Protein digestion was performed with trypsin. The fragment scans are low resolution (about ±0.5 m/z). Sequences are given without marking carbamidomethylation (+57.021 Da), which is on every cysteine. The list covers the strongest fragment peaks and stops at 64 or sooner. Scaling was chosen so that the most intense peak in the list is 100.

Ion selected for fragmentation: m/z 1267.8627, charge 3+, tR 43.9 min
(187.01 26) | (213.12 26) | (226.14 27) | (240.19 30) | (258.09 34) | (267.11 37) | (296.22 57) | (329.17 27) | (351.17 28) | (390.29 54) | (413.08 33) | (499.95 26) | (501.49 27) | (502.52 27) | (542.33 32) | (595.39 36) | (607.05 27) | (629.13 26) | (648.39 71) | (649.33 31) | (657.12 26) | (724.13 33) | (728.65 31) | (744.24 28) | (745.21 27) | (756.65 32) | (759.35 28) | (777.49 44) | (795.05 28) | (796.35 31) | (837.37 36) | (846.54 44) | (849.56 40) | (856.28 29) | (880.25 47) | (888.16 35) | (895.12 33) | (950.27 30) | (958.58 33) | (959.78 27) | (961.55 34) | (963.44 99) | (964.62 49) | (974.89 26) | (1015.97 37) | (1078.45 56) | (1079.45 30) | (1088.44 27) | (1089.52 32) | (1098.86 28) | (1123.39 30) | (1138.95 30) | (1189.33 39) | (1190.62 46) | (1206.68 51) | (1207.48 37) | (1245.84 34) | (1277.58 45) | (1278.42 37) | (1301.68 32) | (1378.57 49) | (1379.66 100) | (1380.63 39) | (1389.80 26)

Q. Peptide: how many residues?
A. Residues: 33.

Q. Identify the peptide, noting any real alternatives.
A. EKEDIESQETEAQEGEDDTFLTAQDGEEEENEK, confident, 99%

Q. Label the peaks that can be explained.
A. 240.19 = b2-H2O, 390.29 = y3, 595.39 = b10²⁺, 648.39 = y5, 649.33 = y5 M+1, 759.35 = y6-H2O or b13²⁺, 777.49 = y6, 963.44 = y8, 964.62 = y8 M+1, 974.89 = b17²⁺, 1078.45 = y9, 1079.45 = y9 M+1, 1088.44 = b9, 1206.68 = y10, 1277.58 = y11, 1278.42 = y11 M+1, 1378.57 = y12, 1389.80 = b12